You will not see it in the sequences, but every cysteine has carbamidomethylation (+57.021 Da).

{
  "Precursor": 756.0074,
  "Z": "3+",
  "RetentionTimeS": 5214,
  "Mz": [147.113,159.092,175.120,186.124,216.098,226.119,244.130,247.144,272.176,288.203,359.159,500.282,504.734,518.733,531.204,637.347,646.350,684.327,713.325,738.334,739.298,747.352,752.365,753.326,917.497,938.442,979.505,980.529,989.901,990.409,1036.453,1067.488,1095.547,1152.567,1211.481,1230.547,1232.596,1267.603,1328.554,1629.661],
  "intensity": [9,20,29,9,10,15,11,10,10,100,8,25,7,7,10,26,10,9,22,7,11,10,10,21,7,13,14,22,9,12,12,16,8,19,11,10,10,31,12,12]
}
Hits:
  SQHERDPWYEWDHPDLR (near certain)
PTMs: none | Monoisotopic mass: 2264.9988 Da | Mass error: +0.7 ppm | Matched intensity: 55% | Backbone bonds with an ion: 10 of 16 | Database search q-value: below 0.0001 | Neutral mass: 2265.000 Da
Fragment ions: y1 at 175.12; y2 at 288.20; y4 at 500.28; y5 at 637.35; y6 at 752.37; y7 at 938.44; y8 at 1067.49; y9 at 1230.55; b2 at 216.10; b6 at 753.33; b8 at 1036.45; b8 2+ at 518.73; b10 at 1328.55; b12 at 1629.66; b15 2+ at 989.90; imm. W at 159.09; b15 2+ isotope at 990.41

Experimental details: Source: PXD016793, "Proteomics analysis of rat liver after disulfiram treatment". Source organism: Rattus norvegicus. Sample details: strain: Sprague-Dawley; material: liver; treatment: none (standard diet alone); dose: 0 mg/kg body weight; medium: standard diet; time: 12 weeks. The digest was prepared with trypsin. The measurements used Q Exactive as the mass spectrometer and HCD for fragmentation.